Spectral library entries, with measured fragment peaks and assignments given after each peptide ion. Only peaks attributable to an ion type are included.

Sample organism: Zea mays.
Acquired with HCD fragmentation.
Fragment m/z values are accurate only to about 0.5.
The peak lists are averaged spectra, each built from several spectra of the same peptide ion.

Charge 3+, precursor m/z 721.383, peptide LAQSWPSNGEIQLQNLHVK
147.21 | 135 = y1
157.12 | 221 = a2 or b3++
159.07 | 592 = imm. W
185.17 | 244 = b2
246.15 | 197 = y2
313.22 | 152 = b3
383.29 | 257 = y3
496.37 | 173 = y4
610.46 | 190 = y5
715.75 | 188 = precursor-H2O+++
738.54 | 254 = y6
789.15 | 999 = y14++
851.53 | 320 = y7
852.50 | 167 = y7 13C
979.64 | 462 = y8
980.57 | 260 = y8 13C
1092.66 | 291 = y9
1093.63 | 171 = y9 13C
1278.82 | 131 = y11
P(correct): 0.99